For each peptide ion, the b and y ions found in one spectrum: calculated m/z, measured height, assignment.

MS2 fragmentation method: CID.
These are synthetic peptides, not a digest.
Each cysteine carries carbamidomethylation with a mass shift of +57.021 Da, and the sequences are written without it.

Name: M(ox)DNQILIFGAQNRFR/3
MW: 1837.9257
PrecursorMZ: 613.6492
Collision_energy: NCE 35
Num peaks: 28
175.119 1 y1
263.070 5 b2
322.187 1 y2
377.113 3 b3
396.217 4 y6++
424.728 12 y7++
478.288 1 y3
505.171 7 b4
554.804 45 y9++
592.331 100 y4
611.346 1 y10++
618.255 1 b5
667.888 34 y11++
720.390 1 y5
731.917 57 y12++
759.380 1 b13++
788.939 37 y13++
791.427 1 y6
844.423 1 b7
846.452 26 y14++
848.449 1 y7
991.492 1 b8
995.517 1 y8
1048.513 1 b9
1108.601 1 y9
1119.550 1 b10
1247.609 1 b11
1517.753 1 b13

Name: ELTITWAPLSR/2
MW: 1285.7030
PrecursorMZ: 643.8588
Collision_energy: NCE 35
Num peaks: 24
243.134 3 b2
262.151 2 y2
272.166 1 y5++
344.182 10 b3
365.206 1 y6++
375.235 1 y3
415.730 2 y7++
457.266 9 b4
472.272 98 y8++
472.288 98 y4
522.795 20 y9++
543.325 91 y5
558.313 16 b5
579.338 1 y10++
729.404 76 y6
744.393 12 b6
815.430 18 b7
830.452 100 y7
912.483 1 b8
943.536 14 y8
1025.567 1 b9
1044.584 15 y9
1112.599 1 b10
1157.668 1 y10

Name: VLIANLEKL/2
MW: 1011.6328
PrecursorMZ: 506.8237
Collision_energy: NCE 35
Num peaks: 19
213.160 40 b2
260.197 13 y2
308.687 1 y5++
326.244 12 b3
344.205 1 y6++
389.239 7 y3
397.281 6 b4
400.747 15 y7++
441.276 22 b8++
457.289 3 y8++
502.324 1 y4
511.324 2 b5
616.366 17 y5
624.408 5 b6
687.404 45 y6
753.451 23 b7
800.488 100 y7
881.545 19 b8
913.572 4 y8

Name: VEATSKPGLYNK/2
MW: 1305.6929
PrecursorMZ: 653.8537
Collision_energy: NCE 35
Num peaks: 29
229.118 8 b2
261.156 3 y2
300.155 4 b3
346.192 1 y6++
357.195 5 b7++
401.203 2 b4
410.240 1 y7++
424.219 4 y3
442.248 1 b9++
453.756 1 y8++
488.235 2 b5
504.280 4 y9++
523.779 1 b10++
537.303 1 y4
539.798 100 y10++
594.325 2 y5
604.320 14 y11++
616.330 4 b6
691.377 38 y6
713.383 1 b7
770.404 1 b8
819.472 7 y7
883.488 2 b9
906.504 13 y8
1007.552 8 y9
1046.552 3 b10
1078.589 16 y10
1160.595 9 b11
1207.632 1 y11

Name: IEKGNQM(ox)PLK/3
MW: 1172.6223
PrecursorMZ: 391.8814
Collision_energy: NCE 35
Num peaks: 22
147.113 7 y1
179.128 7 y3++
186.118 2 b3++
243.134 10 b2
252.646 1 y4++
271.650 1 b5++
316.675 7 y5++
335.680 3 b6++
357.250 23 y3
371.229 18 b3
402.208 71 y7++
409.197 6 b7++
428.250 1 b4
457.724 12 b8++
466.255 44 y8++
504.285 7 y4
514.266 37 b9++
530.776 100 y9++
542.293 3 b5
632.344 3 y5
670.352 1 b6
803.408 2 y7

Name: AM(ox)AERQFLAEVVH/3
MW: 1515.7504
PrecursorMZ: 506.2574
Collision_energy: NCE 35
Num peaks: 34
156.077 6 y1
219.080 7 b2
242.132 1 y4++
255.145 3 y2
277.650 3 y5++
288.134 1 b5++
290.117 2 b3
334.192 4 y6++
352.163 6 b6++
354.214 7 y3
407.727 4 y7++
419.159 2 b4
425.697 38 b7++
471.756 1 y8++
482.239 82 b8++
483.256 33 y4
517.758 8 b9++
549.806 8 y9++
554.293 96 y5
575.261 2 b5
582.279 10 b10++
614.328 13 y10++
631.814 10 b11++
649.846 100 y11++
667.377 36 y6
703.319 6 b6
723.364 4 y12++
814.446 4 y7
850.388 13 b7
942.504 1 y8
963.472 2 b8
1034.509 1 b9
1163.551 1 b10
1262.620 1 b11

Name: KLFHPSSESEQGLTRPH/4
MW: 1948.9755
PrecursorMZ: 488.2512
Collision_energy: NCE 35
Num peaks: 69
156.077 5 y1
176.109 1 b4+++
195.131 1 b3++
205.119 1 y3++
208.459 1 y5+++
208.460 1 b5+++
227.466 1 y6+++
237.471 1 b6+++
242.186 1 b2
253.130 10 y2
255.643 4 y4++
263.660 2 b4++
266.482 1 b7+++
270.152 1 y7+++
309.496 1 b8+++
312.185 6 y5++
312.187 6 b5++
313.167 1 y8+++
338.507 2 b9+++
340.696 13 y6++
342.177 1 y9+++
355.703 4 b6++
381.521 4 b10+++
385.191 1 y10+++
389.255 2 b3
399.219 1 b7++
404.725 7 y7++
409.231 5 y3
414.202 1 y11+++
424.207 3 b11+++
443.213 11 y12+++
443.214 11 b12+++
463.740 12 b8++
475.564 100 y13+++
507.256 8 b9++
510.278 51 y4
512.762 5 y9++
526.314 31 b4
566.625 10 b15+++
570.273 10 y15+++
571.777 23 b10++
577.283 4 y10++
598.976 8 b16+++
607.967 40 y16+++
620.799 13 y11++
623.362 9 y5
623.366 9 b5
635.807 8 b11++
664.315 26 y12++
664.318 26 b12++
680.384 27 y6
710.398 1 b6
712.842 14 y13++
720.859 2 b13++
771.383 1 b14++
781.371 1 y14++
797.430 1 b7
808.442 2 y7
849.434 1 b15++
911.448 1 y16++
926.473 1 b8
937.485 1 y8
1013.505 1 b9
1024.517 1 y9
1142.548 1 b10
1153.560 1 y10
1240.592 1 y11
1327.624 1 y12
1327.628 1 b12

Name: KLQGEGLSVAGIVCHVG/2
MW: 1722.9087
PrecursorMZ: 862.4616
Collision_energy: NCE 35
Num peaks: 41
312.167 5 y3
370.245 2 b3
407.227 1 b8++
427.266 1 b4
456.242 1 y9++
472.197 13 y4
492.280 1 b10++
499.758 1 y10++
556.300 7 y11++
556.309 7 b5
571.266 16 y5
577.332 2 b12++
613.330 2 b6
626.867 1 b13++
649.332 1 y13++
677.843 1 y14++
684.350 3 y6
706.882 2 b14++
726.414 11 b7
741.371 20 y7
741.872 20 y15++
775.411 56 b15++
798.414 17 y16++
812.408 26 y8
813.446 9 b8
824.946 100 b16++
911.477 7 y9
912.515 16 b9
983.552 16 b10
998.509 15 y10
1040.573 4 b11
1111.593 4 y11
1153.658 21 b12
1168.614 13 y12
1252.726 21 b13
1297.657 2 y13
1354.678 10 y14
1412.757 13 b14
1482.737 1 y15
1549.816 1 b15
1595.821 1 y16

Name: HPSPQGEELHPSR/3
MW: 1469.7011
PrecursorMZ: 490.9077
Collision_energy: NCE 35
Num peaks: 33
175.119 3 y1
180.106 1 y3++
210.106 1 b4++
235.119 42 b2
248.635 10 y4++
262.151 1 y2
274.135 3 b5++
302.646 1 b6++
305.177 8 y5++
322.151 1 b3
359.204 54 y3
367.167 1 b7++
369.698 4 y6++
419.204 1 b4
431.688 4 b8++
434.220 2 y7++
462.730 3 y8++
496.263 12 y4
556.760 24 b10++
575.286 55 y10++
604.284 3 b6
605.286 3 b11++
609.347 15 y5
618.802 43 y11++
667.328 100 y12++
733.326 3 b7
738.389 5 y6
862.369 10 b8
867.432 1 y7
924.453 4 y8
975.453 11 b9
1052.512 1 y9
1149.565 1 y10